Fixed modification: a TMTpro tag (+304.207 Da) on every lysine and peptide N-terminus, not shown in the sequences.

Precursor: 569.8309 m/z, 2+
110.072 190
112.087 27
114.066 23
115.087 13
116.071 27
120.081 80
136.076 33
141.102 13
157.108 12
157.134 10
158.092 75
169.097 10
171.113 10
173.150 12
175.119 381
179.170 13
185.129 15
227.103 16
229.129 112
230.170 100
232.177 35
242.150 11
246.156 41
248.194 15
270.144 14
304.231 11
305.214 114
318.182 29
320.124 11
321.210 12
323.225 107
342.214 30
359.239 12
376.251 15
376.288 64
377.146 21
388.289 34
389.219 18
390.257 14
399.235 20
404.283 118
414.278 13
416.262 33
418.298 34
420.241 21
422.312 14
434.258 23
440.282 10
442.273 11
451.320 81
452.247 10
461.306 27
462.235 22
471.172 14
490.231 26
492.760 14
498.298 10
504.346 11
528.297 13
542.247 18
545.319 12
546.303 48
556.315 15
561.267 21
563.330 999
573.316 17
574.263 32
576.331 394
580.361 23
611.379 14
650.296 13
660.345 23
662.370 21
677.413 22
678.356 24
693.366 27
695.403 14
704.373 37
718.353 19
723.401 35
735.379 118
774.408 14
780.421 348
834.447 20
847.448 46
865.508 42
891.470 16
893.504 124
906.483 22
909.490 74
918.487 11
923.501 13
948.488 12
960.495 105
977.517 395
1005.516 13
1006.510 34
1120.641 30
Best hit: VGDFGLAR [near certain, 99%]
Mods: only the fixed ones; Monoisotopic mass: 1137.6467 Da; Bonds covered: 7 of 7; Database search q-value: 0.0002; Residues whose order the peaks leave open: none
Peak labels: y1 = 175.12, y2 = 246.16, y3 = 359.24, y4 = 416.26, y5 = 563.33, y6 = 678.36, y7 = 735.38, b1 = 404.28, b2 = 461.31, b3 = 576.33, b4 = 723.40, b5 = 780.42, b6 = 893.50, y1-H2O = 157.11, y1-NH3 = 158.09, y2-NH3 = 229.13, y3-NH3 = 342.21, y4-NH3 = 399.24, y5-NH3 = 546.30, y6-H2O = 660.35, y7-NH3 = 718.35, a1 = 376.29, a4 = 695.40, a6 = 865.51, internal-LA-CO = 157.13, internal-GL = 171.11, internal-LA = 185.13, internal-GLA = 242.15, internal-FGL = 318.18, internal-GDF = 320.12, internal-GDFG = 377.15, internal-FGLA = 389.22, immonium R-NH3 = 112.09, immonium F = 120.08, cleaved tag = 305.21

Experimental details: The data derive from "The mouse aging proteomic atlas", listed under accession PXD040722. Derived from Mus musculus. Sample details: strain: C57BL/6J; genotype: wild type; mixed in run: ages 6, 15, 24 and 30 months. Protein cleavage by trypsin. Measurements were performed with Orbitrap Fusion Lumos as the instrument.